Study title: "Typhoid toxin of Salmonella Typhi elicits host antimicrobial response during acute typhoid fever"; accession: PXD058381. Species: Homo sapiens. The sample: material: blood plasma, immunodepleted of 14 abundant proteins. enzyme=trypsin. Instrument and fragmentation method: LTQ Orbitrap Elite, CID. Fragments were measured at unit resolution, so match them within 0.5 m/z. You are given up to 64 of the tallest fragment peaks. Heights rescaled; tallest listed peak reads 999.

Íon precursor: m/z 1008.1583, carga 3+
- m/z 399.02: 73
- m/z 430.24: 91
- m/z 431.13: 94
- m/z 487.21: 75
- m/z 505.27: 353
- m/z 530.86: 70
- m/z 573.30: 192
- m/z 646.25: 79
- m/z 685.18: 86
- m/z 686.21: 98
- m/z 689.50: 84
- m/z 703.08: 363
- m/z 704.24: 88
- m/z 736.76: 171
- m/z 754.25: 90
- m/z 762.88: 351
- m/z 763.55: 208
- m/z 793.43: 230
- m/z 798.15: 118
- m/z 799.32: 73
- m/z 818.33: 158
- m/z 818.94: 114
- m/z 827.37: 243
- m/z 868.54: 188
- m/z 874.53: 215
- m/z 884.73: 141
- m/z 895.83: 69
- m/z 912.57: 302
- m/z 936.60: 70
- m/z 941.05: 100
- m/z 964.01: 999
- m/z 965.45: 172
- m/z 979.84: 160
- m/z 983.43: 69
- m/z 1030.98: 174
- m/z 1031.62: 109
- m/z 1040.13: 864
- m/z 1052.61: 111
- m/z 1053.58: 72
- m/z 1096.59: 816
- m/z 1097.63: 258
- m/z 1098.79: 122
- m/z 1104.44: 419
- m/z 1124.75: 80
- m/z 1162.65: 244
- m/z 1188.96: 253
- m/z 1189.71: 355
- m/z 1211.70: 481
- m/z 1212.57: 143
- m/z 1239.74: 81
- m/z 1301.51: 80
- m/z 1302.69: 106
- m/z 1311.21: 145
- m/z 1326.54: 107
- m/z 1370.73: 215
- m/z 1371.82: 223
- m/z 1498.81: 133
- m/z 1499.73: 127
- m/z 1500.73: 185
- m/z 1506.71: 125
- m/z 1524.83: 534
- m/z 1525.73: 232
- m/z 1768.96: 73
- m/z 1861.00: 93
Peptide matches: {"[+27.9949]-GMADQDGLKPTIDKPSEDSPPLEMLGPR": 0.80}
Ion assignments:
y5+: 573.30
y8+: 912.57
y9++: 505.27
y10+: 1096.59
y11+: 1211.70
y14+: 1524.83
y14++: 762.88
y15++: 827.37
y16++: 884.73
y17++: 941.05
y19++: 1040.13
y22+++: 793.43
y24+++: 874.53
y27+++: 979.84
b6+: 646.25
b13+: 1370.73
b14+: 1498.81
b18++: 964.01
b7-NH3+ or b13++: 686.21
y20+++ or b21+++: 736.76
y20++ or b21++: 1104.44
y10+ M+1: 1097.63
y11+ M+1: 1212.57
b13+ M+1: 1371.82
b14+ M+1: 1499.73
y14+ M+1: 1525.73